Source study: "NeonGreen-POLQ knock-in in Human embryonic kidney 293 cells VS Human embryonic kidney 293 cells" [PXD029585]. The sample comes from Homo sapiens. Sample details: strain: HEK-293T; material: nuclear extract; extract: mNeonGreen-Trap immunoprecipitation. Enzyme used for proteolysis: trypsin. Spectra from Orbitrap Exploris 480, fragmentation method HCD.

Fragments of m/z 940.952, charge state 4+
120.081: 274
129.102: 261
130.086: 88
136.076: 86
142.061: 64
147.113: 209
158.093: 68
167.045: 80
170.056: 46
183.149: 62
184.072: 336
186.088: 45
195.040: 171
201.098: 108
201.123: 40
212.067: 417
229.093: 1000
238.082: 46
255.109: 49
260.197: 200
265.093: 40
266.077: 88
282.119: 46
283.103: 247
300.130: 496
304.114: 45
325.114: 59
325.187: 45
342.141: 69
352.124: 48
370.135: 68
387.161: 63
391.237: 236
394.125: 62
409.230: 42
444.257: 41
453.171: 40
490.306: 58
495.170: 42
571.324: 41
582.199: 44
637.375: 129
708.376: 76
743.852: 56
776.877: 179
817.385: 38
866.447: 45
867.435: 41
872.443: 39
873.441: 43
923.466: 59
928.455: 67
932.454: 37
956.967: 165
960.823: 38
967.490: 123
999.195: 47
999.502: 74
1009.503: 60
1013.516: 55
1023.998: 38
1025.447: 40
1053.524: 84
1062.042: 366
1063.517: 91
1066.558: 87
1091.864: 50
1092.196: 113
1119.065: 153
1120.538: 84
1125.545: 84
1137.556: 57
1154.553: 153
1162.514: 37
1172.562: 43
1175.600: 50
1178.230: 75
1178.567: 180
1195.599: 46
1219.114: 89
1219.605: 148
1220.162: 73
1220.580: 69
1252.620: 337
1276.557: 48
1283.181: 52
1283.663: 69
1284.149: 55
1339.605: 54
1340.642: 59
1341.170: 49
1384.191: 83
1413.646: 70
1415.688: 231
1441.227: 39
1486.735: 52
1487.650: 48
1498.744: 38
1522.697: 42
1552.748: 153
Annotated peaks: 147.11 is y1 +K; 260.20 is y2 +L; 391.24 is y3 +M; 490.31 is y4 +V; 637.38 is y5 +F; 866.45 is y7 +ND; 967.49 is y8 +T; 1066.56 is y9 +V; 1195.60 is y10 +E; 1252.62 is y11 +G; 1415.69 is y12 +Y; 1552.75 is y13 +H; 776.88 is y13^2; 928.46 is y16^2 +GFV; 956.97 is y17^2 +G; 1013.52 is y18^2 +L; 1062.04 is y19^2 +P; 1119.07 is y20^2 +N; 1175.60 is y21^2 +I; 1219.11 is y22^2 +S; 1384.19 is y25^2 +SDK; 960.82 is y26^3 +L; 1053.52 is y28^3 +YD; 1091.86 is y29^3 +D; 1125.55 is y30^3 +T; 1154.55 is y31^3 +S; 1178.23 is y32^3 +A; 229.09 is b2 +NN; 300.13 is b3 +A; 387.16 is b4 +S; 129.10 is y1-H2O; 130.09 is y1-NH3; 1178.57 is y10-NH3; 212.07 is b2-NH3; 282.12 is b3-H2O; 283.10 is b3-NH3; 370.14 is b4-NH3; 1339.61 is b25-NH3^2; 201.10 is a2; 158.09 is NA-CO internal; 186.09 is NA internal; 201.12 is LS internal; 304.11 is STD internal; 325.19 is INP internal; 394.13 is DYD internal; 495.17 is TDYD internal; 571.32 is PLGGFV internal; 120.08 is imm F; 136.08 is imm Y; 1092.20 is y29^3 M+1; 1219.61 is y22^2 M+1
Hits:
  NNASTDYDLSDKSINPLGGFVHYGEVTNDFVMLK	very high
Modified residues: none; Calculated mass: 3759.7727 Da; Cleavages seen: 26 of 33; Protein match: Large ribosomal subunit protein uL3 (RPL3, P39023); Location: 301-334; Organism: Homo sapiens; Precursor neutral mass: 3759.779 Da